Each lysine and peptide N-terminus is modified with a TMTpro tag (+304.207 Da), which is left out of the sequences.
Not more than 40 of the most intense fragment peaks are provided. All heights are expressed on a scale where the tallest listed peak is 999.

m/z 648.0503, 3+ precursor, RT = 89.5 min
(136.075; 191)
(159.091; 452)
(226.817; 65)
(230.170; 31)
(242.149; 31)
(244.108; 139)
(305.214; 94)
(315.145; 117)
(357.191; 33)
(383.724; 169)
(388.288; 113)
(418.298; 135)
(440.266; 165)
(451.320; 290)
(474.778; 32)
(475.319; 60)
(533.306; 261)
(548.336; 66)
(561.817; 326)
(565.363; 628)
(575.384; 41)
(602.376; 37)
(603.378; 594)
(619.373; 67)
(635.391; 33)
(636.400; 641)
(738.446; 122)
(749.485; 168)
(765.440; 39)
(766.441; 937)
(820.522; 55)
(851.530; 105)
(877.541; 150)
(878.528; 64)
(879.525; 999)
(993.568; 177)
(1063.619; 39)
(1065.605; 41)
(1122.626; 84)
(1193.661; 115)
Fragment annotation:
y1 +K 451.320
y2 +N 565.363
y3 +A 636.400
y4 +L 749.485
y5 +A 820.522
y6 +G 877.541
y7 +W 1063.619
b1 +I 418.298
b2 +G 475.319
b3 +Q 603.378
b4 +Y 766.441
b5 +L 879.525
b6 +W 1065.605
b7 +G 1122.626
b8 +A 1193.661
y2-NH3 548.336
y3-NH3 619.373
a3 575.384
a4 738.446
a5 851.530
int(GAL) 242.149
int(WG) 244.108
int(WGA) 315.145
int(LWG) 357.191
Imm-Y 136.075
Imm-W 159.091
tag ion 305.214
Sequences that fit:
#1 IGQYLWGALANK, probability 99%
Elemental formula: C79[13C]14H146N18[15N]4O22; Theoretical neutral mass: 1941.1333 Da; Source protein: Chemotaxis protein (Bd0663, Q6MQ24); Protein positions: 67-78; Organism: Bdellovibrio bacteriovorus; Measured neutral mass: 1941.129 Da

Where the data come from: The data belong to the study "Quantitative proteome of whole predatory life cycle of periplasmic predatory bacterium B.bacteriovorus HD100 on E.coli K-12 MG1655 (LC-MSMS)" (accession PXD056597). The sample material stems from Bdellovibrio bacteriovorus HD100. Sample conditions: strain: HD100 and K-12 MG1655; material: cell pellet; genotype: wild type; medium: Ca/HEPES buffer. Enzymatic digestion was performed using trypsin. Acquisition instrument: Orbitrap Fusion Lumos.